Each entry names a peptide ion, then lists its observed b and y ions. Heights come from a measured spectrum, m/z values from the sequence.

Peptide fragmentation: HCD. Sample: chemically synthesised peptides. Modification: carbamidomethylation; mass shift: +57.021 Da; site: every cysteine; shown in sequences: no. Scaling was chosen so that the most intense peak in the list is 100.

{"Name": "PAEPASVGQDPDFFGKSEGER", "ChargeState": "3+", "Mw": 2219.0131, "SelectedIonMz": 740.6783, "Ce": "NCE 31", "data": [[169.097, 100, "b2+"], [175.119, 19, "y1+"], [181.095, 3, "y3++"], [298.140, 69, "b3+"], [353.180, 3, "y6++"], [361.183, 15, "y3+"], [381.691, 4, "y7++"], [395.193, 5, "b4+"], [455.225, 5, "y8++"], [466.230, 11, "b5+"], [490.226, 10, "y4+"], [528.759, 12, "y9++"], [553.262, 8, "b6+"], [577.258, 33, "y5+"], [586.273, 5, "y10++"], [634.799, 74, "y11++"], [652.330, 5, "b7+"], [692.312, 10, "y12++"], [705.353, 8, "y6+"], [709.352, 3, "b8+"], [756.342, 4, "y13++"], [762.374, 43, "y7+"], [784.852, 31, "y14++"], [834.387, 11, "y15++"], [837.410, 3, "b9+"], [877.903, 15, "y16++"], [909.442, 26, "y8+"], [913.421, 9, "y17++"], [952.437, 6, "b10+"], [961.948, 38, "y18++"], [1026.469, 1, "y19++"], [1056.511, 21, "y9+"], [1164.517, 5, "b12+"], [1171.538, 8, "y10+"], [1268.591, 60, "y11+"], [1383.618, 12, "y12+"], [1511.676, 2, "y13+"], [1568.698, 12, "y14+"], [1667.766, 3, "y15+"], [1754.798, 3, "y16+"]]}

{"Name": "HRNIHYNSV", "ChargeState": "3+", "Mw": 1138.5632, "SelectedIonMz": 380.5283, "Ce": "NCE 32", "data": [[118.086, 20, "y1+"], [147.587, 2, "b2++"], [204.609, 4, "b3++"], [205.118, 12, "y2+"], [261.151, 4, "b4++"], [294.167, 5, "b2+"], [329.680, 100, "b5++"], [408.210, 18, "b3+"], [411.212, 29, "b6++"], [468.233, 34, "b7++"], [511.749, 7, "b8++"], [521.294, 45, "b4+"], [658.353, 49, "b5+"], [821.417, 2, "b6+"]]}

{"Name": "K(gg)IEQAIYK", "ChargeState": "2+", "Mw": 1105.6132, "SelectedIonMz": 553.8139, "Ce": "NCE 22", "data": [[147.113, 25, "y1+"], [310.176, 56, "y2+"], [356.229, 51, "b2+"], [423.260, 10, "y3+"], [480.761, 2, "b7++"], [485.272, 15, "b3+"], [494.297, 11, "y4+"], [613.330, 6, "b4+"], [622.356, 19, "y5+"], [684.367, 10, "b5+"], [751.398, 100, "y6+"], [797.452, 35, "b6+"], [864.483, 13, "y7+"], [960.515, 21, "b7+"]]}

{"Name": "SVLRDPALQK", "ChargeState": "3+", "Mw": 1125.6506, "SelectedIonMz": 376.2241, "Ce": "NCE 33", "data": [[147.113, 100, "y1+"], [187.108, 56, "b2+"], [275.171, 38, "y2+"], [388.255, 38, "y3+"], [414.240, 6, "y7++"], [456.293, 6, "b4+"], [459.293, 25, "y4+"], [470.782, 81, "y8++"], [520.317, 6, "y9++"], [556.345, 50, "y5+"], [571.320, 62, "b5+"], [668.373, 19, "b6+"], [739.410, 19, "b7+"]]}

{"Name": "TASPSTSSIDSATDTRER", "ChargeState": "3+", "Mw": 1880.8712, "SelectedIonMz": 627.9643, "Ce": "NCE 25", "data": [[173.092, 29, "b2+"], [175.119, 1, "y1+"], [260.124, 19, "b3+"], [281.159, 2, "y4++"], [468.231, 4, "y8++"], [561.310, 2, "y4+"], [582.286, 1, "y10++"], [625.802, 5, "y11++"], [669.318, 12, "y12++"], [719.842, 13, "y13++"], [763.358, 23, "y14++"], [811.884, 100, "y15++"], [855.400, 72, "y16++"], [890.919, 5, "y17++"]]}

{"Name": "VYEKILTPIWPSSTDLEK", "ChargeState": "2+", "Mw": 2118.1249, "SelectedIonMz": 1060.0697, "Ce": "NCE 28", "data": [[147.113, 5, "y1+"], [263.139, 13, "b2+"], [276.155, 5, "y2+"], [389.239, 6, "y3+"], [392.182, 19, "b3+"], [504.266, 2, "y4+"], [520.277, 18, "b4+"], [633.361, 48, "b5+"], [692.346, 4, "y6+"], [746.445, 36, "b6+"], [847.492, 59, "b7+"], [864.483, 9, "y15++"], [876.431, 56, "y8+"], [929.004, 7, "y16++"], [1057.629, 6, "b9+"], [1062.510, 26, "y9+"], [1175.594, 2, "y10+"], [1243.708, 9, "b10+"], [1272.647, 100, "y11+"], [1373.695, 31, "y12+"], [1486.779, 22, "y13+"], [1599.863, 6, "y14+"]]}

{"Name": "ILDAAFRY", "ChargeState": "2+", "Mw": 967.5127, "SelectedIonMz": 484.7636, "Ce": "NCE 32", "data": [[182.081, 4, "y1+"], [227.175, 11, "b2+"], [338.182, 2, "y2+"], [342.202, 5, "b3+"], [485.251, 7, "y3+"], [556.288, 11, "y4+"], [627.325, 37, "y5+"], [742.352, 100, "y6+"], [855.436, 30, "y7+"]]}

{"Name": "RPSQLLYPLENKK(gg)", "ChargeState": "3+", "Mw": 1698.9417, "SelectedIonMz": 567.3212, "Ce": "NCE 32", "data": [[235.130, 1, "b4++"], [254.161, 2, "b2+"], [261.156, 8, "y1+"], [291.672, 7, "b5++"], [341.193, 1, "b3+"], [348.214, 8, "b6++"], [373.214, 1, "y5++"], [389.251, 16, "y2+"], [421.740, 65, "y6++"], [429.745, 7, "b7++"], [469.252, 27, "b4+"], [478.272, 2, "b8++"], [503.294, 22, "y3+"], [582.336, 82, "b5+"], [632.336, 30, "y4+"], [695.420, 100, "b6+"], [745.420, 27, "y5+"], [842.473, 66, "y6+"], [858.483, 47, "b7+"], [1005.536, 8, "y7+"]]}

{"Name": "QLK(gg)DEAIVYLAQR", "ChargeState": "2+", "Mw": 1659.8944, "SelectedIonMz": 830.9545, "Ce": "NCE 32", "data": [[175.119, 13, "y1+"], [303.178, 11, "y2+"], [374.215, 25, "y3+"], [484.288, 19, "b3+"], [487.299, 28, "y4+"], [650.362, 66, "y5+"], [710.383, 8, "y11++"], [749.430, 82, "y6+"], [862.515, 55, "y7+"], [933.552, 57, "y8+"], [1062.594, 48, "y9+"], [1177.621, 100, "y10+"], [1419.759, 36, "y11+"]]}

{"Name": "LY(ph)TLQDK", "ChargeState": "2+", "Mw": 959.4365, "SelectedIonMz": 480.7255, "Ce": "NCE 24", "data": [[147.113, 15, "y1+"], [262.140, 21, "y2+"], [357.121, 63, "b2+"], [390.198, 15, "y3+"], [458.169, 21, "b3+"], [503.282, 14, "y4+"], [571.253, 12, "b4+"], [604.330, 100, "y5+"], [699.311, 5, "b5+"], [814.338, 5, "b6+"], [847.360, 82, "y6+"]]}

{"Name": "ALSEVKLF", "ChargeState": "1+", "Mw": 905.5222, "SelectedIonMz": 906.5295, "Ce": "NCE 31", "data": [[185.128, 24, "b2+"], [272.160, 22, "b3+"], [279.170, 5, "y2+"], [401.203, 82, "b4+"], [407.265, 68, "y3+"], [500.271, 51, "b5+"], [506.334, 15, "y4+"], [628.366, 14, "b6+"], [722.408, 4, "y6+"], [741.451, 100, "b7+"]]}

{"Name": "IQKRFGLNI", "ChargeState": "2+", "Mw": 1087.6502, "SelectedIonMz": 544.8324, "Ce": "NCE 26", "data": [[132.102, 5, "y1+"], [242.150, 28, "b2+"], [246.145, 17, "y2+"], [359.229, 2, "y3+"], [422.264, 8, "b7++"], [424.261, 9, "y7++"], [479.285, 50, "b8++"], [488.290, 100, "y8++"], [526.346, 7, "b4+"], [563.319, 3, "y5+"], [673.414, 5, "b5+"], [719.420, 12, "y6+"], [730.436, 8, "b6+"], [843.520, 27, "b7+"], [847.515, 68, "y7+"], [957.563, 7, "b8+"], [975.573, 10, "y8+"]]}

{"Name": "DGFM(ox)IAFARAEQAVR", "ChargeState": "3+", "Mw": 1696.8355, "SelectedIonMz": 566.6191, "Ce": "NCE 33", "data": [[173.056, 3, "b2+"], [175.119, 11, "y1+"], [274.187, 1, "y2+"], [320.124, 20, "b3+"], [345.224, 1, "y3+"], [415.236, 3, "y7++"], [450.754, 10, "y8++"], [467.159, 11, "b4+"], [473.283, 5, "y4+"], [524.288, 33, "y9++"], [559.807, 100, "y10++"], [602.326, 2, "y5+"], [616.349, 91, "y11++"], [689.867, 37, "y12++"], [763.401, 3, "y13++"]]}